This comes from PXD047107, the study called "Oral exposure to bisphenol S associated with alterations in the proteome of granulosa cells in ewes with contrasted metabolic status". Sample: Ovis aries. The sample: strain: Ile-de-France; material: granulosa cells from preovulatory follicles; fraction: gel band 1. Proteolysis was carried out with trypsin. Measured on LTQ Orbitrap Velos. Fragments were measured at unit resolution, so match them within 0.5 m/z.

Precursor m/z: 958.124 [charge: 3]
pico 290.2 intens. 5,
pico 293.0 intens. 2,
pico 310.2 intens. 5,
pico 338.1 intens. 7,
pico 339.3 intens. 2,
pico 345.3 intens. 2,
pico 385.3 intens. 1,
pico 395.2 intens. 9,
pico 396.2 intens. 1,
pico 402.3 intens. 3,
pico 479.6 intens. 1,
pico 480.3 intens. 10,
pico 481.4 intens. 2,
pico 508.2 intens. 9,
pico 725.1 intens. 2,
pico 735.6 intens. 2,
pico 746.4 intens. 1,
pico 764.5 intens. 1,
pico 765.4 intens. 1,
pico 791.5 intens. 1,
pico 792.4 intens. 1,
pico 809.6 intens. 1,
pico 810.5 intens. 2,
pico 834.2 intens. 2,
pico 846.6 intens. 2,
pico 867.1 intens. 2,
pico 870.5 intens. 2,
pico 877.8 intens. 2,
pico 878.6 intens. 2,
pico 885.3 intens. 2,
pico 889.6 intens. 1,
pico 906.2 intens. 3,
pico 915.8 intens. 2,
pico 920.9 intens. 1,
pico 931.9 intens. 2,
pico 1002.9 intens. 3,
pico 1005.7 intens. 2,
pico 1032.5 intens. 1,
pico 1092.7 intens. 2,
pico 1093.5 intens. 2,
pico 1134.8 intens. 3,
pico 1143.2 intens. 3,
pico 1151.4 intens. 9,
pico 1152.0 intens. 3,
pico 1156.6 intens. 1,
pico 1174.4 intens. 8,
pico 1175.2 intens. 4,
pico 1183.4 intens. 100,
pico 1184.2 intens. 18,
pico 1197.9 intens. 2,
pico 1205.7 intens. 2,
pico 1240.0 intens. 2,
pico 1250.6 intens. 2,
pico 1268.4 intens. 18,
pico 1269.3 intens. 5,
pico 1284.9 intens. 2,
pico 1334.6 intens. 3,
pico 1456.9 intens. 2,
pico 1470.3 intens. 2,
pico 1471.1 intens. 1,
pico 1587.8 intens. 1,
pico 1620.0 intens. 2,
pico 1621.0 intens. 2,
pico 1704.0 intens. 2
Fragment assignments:
  310.2 a2
  338.1 b2
  395.2 b3
  396.2 b3 iso1
  402.3 y4
  480.3 a4
  508.2 b4
  810.5 y15²⁺
  867.1 y16²⁺
  1134.8 y20²⁺
  1183.4 y21²⁺
  1240.0 y22²⁺
  1268.4 y23²⁺
Proposed peptide: YC[Propionamide]GIPGEYWLGNDKISQLTNM[Oxidation]GPTK
How sure: 75%
Competing matches: -